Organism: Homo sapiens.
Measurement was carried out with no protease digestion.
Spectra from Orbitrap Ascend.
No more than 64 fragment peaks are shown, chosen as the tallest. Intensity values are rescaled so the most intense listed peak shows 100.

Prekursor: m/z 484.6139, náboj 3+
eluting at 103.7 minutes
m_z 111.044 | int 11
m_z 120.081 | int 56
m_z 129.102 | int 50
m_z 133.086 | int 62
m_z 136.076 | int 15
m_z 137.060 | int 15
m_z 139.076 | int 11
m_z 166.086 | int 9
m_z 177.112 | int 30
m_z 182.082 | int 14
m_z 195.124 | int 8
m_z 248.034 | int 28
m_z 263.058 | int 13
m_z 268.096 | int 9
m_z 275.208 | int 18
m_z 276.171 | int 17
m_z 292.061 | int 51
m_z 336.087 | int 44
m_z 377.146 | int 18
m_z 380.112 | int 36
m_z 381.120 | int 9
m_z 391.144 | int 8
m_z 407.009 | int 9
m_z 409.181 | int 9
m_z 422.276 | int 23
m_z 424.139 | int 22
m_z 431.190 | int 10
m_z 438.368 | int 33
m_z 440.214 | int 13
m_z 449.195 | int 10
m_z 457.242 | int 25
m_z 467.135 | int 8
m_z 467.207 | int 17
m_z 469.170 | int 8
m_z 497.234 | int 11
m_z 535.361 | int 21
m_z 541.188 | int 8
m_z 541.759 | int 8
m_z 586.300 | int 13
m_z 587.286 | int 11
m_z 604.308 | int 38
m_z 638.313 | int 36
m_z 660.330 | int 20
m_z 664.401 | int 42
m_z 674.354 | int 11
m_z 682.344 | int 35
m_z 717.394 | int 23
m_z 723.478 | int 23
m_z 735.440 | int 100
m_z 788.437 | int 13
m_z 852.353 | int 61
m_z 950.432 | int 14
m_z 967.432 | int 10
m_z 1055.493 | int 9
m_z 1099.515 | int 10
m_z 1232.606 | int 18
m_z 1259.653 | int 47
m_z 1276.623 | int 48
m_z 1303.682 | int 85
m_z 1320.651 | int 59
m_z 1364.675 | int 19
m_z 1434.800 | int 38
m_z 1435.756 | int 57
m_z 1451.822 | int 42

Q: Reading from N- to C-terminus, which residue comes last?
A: K (lysine).

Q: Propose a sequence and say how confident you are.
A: KVNDFLAEIFKK
P(correct): 0.99

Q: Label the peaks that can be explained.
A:
735.440	y6
120.081	imm F
129.102	y1-H2O
664.401	y5
1451.822	parent
604.308	b5
457.242	b4
422.276	y3
717.394	b6
535.361	y4
377.146	NDF internal
275.208	y2
440.214	b4-NH3
586.300	b5-H2O
788.437	b7
587.286	b5-NH3

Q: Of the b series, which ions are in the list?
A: b4, b5, b6 and b7.